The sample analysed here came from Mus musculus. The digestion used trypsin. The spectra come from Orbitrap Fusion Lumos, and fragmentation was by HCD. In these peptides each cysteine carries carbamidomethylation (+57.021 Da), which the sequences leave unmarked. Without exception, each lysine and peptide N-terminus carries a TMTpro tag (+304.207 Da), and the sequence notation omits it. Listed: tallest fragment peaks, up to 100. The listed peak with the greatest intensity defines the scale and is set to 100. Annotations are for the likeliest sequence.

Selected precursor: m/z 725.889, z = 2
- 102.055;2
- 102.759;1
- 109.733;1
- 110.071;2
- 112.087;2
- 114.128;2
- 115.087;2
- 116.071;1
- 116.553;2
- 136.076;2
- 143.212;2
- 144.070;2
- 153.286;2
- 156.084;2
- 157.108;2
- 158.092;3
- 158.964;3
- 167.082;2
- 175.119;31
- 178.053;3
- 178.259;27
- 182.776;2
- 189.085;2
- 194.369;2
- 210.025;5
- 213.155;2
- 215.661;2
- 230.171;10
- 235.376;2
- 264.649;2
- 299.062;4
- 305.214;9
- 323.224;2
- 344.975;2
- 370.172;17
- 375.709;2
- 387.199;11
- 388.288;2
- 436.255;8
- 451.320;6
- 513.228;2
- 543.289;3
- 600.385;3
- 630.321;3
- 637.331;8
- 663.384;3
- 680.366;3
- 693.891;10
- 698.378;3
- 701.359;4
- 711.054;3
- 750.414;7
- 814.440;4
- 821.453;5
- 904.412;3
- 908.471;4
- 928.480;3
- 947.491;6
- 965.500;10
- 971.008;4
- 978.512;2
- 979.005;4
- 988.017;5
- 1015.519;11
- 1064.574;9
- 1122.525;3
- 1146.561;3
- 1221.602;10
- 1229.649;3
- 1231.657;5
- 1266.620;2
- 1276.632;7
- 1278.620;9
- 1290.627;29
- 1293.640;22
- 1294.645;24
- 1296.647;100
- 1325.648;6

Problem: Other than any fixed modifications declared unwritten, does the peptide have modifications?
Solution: Negative.

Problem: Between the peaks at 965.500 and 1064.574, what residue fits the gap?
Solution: The step is 99.074; valine (V) has residue mass 99.068 and matches it.

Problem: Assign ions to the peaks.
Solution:
- y1, 175.119
- y3, 387.199
- y5, 543.289
- y6, 630.321
- y7, 701.359
- y8, 814.440
- y9, 928.480
- y10, 1015.519
- b1, 436.255
- b3, 637.331
- b4, 750.414
- b5, 821.453
- b7, 965.500
- b8, 1064.574
- y1-H2O, 157.108
- y1-NH3, 158.092
- y3-NH3, 370.172
- b7-H2O, 947.491
- R-NH3 immonium, 112.087
- cleaved tag, 305.214

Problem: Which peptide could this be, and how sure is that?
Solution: MSNLASGVPDR
Est. probability: 0.99

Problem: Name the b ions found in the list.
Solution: b1, b3, b4, b5, b7 and b8.

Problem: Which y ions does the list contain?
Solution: y1, y3, y5, y6, y7, y8, y9 and y10.

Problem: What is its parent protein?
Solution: Ig kappa chain V-II region 2S1.3 (P01629), residues 56 to 66; the same sequence is also encoded elsewhere (other genes: 4).